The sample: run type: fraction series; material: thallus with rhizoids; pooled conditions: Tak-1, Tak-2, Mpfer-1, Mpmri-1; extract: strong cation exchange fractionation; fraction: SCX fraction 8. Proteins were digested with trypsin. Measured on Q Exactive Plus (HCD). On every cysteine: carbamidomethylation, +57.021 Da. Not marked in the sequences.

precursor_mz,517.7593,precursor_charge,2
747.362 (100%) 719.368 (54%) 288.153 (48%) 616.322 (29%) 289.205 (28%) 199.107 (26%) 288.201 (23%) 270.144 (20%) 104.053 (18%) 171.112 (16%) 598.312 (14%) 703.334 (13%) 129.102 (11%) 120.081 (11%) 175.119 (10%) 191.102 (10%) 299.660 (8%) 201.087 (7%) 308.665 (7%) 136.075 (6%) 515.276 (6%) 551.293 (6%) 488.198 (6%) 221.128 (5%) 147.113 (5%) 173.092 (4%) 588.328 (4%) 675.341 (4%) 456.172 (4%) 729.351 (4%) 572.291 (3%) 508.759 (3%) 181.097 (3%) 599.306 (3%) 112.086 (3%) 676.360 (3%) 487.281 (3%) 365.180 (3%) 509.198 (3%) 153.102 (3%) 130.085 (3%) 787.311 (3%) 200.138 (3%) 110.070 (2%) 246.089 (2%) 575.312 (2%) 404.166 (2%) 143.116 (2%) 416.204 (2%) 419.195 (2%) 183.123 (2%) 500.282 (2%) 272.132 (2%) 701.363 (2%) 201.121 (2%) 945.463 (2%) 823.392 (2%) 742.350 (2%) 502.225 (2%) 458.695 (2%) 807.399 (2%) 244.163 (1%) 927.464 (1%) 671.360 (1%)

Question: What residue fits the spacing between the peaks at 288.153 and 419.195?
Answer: The gap comes to 131.042. The residue that fits is methionine (M), residue mass 131.040.

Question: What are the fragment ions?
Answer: 104.053 = imm(M), 112.086 = imm(R-NH3), 171.112 = int. PT-CO, 173.092 = y2-H2O, 181.097 = int. PT-H2O, 191.102 = y2, 199.107 = int. PT, 201.121 = int. VT, 270.144 = y3-H2O, 288.153 = y3, 299.660 = b5-H2O++, 308.665 = b5++, 365.180 = b6-H2O++, 416.204 = b3, 419.195 = y4, 487.281 = a4, 515.276 = b4, 588.328 = a5, 598.312 = b5-H2O, 616.322 = b5, 719.368 = a6, 729.351 = b6-H2O, 747.362 = b6, 945.463 = b8

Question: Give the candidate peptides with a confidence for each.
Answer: RVCVTMPTA, 99%

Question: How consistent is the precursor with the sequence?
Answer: Calculated m/z: 517.7597; error: -0.8 ppm.

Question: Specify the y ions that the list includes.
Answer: y2, y3 and y4.